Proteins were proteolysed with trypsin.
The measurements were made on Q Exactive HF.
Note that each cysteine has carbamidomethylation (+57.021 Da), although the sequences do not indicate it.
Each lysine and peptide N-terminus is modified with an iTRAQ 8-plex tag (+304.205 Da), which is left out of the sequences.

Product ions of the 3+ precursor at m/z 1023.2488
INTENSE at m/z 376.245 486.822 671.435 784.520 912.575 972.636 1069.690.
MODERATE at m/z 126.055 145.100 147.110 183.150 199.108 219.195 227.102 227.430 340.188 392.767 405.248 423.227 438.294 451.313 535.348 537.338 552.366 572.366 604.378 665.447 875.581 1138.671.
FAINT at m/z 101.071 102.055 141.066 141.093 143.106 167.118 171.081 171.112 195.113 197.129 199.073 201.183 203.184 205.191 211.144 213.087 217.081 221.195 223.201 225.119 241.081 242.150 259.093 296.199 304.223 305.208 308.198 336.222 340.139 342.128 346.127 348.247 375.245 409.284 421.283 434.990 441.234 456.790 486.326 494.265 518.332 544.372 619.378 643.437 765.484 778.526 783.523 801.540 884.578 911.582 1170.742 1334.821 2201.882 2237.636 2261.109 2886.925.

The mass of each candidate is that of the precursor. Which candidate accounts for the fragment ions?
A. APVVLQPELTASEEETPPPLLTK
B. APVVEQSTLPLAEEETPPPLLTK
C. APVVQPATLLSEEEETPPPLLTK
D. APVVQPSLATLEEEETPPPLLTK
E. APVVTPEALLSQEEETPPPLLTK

(A)
b and y ions that find a matching peak: 17 for A, 14 for B, 14 for C, 14 for D and 14 for E.

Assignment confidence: confident, 99%
Assignments: b(6) 912.58, b(1) 376.25, y(7) 1069.69, y(6)^2 486.82, b(4) 671.44, y(6) 972.64, b(5) 784.52, b(3) 572.37, y(5) 875.58, int. PE 227.10, y(7)^2 535.35, y(2) 552.37, y(1) 451.31, y(3) 665.45, int. PEL 340.19, y(5)^2 438.29, b(8) 1138.67, int. PPPL 405.25, int. TP 199.11, int. PVVLQ 537.34, int. PL-CO 183.15, int. PL 211.14, int. PV 197.13, int. SE 217.08, int. PPL 308.20, a(4) 643.44, int. PPPLL 518.33, y(8) 1170.74, int. PP-CO 167.12, y(4) 778.53, int. LQ 242.15, intact tag 305.21, int. EE 259.09, E immonium 102.06, a(6) 884.58, int. PP 195.11, a(3) 544.37, int. PELT 441.23, int. EE-H2O 241.08, Q immonium 101.07, int. TP-CO 171.11, a(1) 348.25, int. PPPLLT 619.38